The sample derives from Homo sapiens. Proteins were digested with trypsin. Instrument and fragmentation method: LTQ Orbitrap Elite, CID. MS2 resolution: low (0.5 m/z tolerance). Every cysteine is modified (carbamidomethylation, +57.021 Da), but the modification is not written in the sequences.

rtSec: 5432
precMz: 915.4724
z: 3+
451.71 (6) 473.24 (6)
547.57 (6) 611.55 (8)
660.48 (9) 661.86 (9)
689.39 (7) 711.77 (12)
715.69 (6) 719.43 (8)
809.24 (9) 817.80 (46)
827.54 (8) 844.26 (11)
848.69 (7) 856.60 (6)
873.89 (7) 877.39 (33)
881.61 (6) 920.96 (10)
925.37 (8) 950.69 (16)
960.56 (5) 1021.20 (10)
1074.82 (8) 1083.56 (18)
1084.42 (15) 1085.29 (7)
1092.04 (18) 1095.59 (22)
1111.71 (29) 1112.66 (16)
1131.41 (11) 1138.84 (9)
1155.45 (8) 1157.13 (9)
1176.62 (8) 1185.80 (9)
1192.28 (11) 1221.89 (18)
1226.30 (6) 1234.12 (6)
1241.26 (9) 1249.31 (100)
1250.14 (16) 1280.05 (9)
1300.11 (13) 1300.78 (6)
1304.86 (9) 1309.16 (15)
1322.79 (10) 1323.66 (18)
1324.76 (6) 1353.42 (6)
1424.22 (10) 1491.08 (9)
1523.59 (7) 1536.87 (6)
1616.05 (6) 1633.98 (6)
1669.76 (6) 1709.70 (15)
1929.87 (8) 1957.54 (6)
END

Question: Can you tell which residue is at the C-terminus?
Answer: That is lysine (K).

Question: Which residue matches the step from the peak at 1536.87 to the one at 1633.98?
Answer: Subtraction gives 97.11, which matches the residue mass of proline (P) (97.05).

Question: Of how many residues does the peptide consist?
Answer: 24 amino acid residues.

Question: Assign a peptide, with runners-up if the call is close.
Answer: {"DAVLRCEGPIPDVTFELLREGETK": "almost certain, 99%"}

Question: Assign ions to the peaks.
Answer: 473.24 is y8++, 611.55 is y10++, 711.77 is y12++ or b13++, 719.43 is y6+, 817.80 is y14++, 844.26 is b7+, 873.89 is y15++, 877.39 is y23+++, 1074.82 is y9+, 1092.04 is b19++, 1095.59 is y19++, 1111.71 is b10+, 1112.66 is b10+ isotope, 1221.89 is y10+ or y21-NH3++, 1249.31 is b22++, 1280.05 is y22++, 1300.11 is b23++, 1304.86 is y11-H2O+, 1322.79 is y11+, 1323.66 is b12+, 1324.76 is b12+ isotope, 1523.59 is b14+, 1536.87 is y13+, 1616.05 is y14-H2O+, 1633.98 is y14+

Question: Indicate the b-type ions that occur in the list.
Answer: b7, b10, b12, b14, b19, b22 and b23.

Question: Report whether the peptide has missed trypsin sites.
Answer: Missed after R5 and R19; count 2.